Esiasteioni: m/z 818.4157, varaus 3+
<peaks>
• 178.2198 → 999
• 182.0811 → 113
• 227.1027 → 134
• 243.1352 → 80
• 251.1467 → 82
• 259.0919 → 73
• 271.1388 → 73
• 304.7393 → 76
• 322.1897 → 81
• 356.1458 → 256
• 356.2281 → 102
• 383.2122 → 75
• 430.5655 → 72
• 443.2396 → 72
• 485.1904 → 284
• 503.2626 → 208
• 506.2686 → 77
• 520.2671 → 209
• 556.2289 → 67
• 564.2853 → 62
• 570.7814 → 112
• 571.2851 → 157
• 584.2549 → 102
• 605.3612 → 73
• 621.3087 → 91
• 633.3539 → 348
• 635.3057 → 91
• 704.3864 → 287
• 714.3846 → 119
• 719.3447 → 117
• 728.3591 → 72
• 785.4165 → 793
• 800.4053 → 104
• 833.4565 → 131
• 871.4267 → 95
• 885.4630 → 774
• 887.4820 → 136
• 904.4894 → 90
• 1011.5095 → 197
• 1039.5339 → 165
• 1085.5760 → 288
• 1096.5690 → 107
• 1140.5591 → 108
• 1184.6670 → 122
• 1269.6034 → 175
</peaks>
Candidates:
1) LK[GG]AASEAPEEEVSLPWVHLAY (confident)
Modifications: a diglycine remnant of ubiquitin on K2
Monoisotopic mass: 2452.2274 Da
Mass error: -0.9 ppm
Bond coverage: 11 of 20
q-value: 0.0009
Species: Homo sapiens
Measured neutral mass: 2452.225 Da
Cleavage: one end was not made by the enzyme
Peak labels: 182.0811 is y1; 227.1027 is internal-PE; 259.0919 is internal-EE; 322.1897 is internal-HLA; 356.1458 is internal-PEE; 356.2281 is b2; 383.2122 is internal-PWV; 443.2396 is y7^2; 485.1904 is internal-PEEE; 503.2626 is y4; 506.2686 is b9^2; 520.2671 is internal-PWVH; 570.7814 is b10^2; 571.2851 is b10^2 M+1; 584.2549 is internal-PEEEV; 633.3539 is internal-PWVHL; 635.3057 is b11^2; 704.3864 is internal-PWVHLA; 714.3846 is b6; 719.3447 is b13-H2O^2; 728.3591 is b13^2; 785.4165 is b7; 885.4630 is y7; 1011.5095 is b9; 1085.5760 is y9; 1140.5591 is b10; 1184.6670 is y10; 1269.6034 is b11

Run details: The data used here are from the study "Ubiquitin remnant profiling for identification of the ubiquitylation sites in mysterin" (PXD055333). Species: Homo sapiens. Sample conditions: strain: HEK293T; material: cells; genotype: mysterin RING finger mutant (H4014N) overexpression; extract: K-ε-GG ubiquitin remnant peptide enrichment. Cleavage enzyme: trypsin. MS/MS on Orbitrap Fusion Lumos, fragmentation by HCD.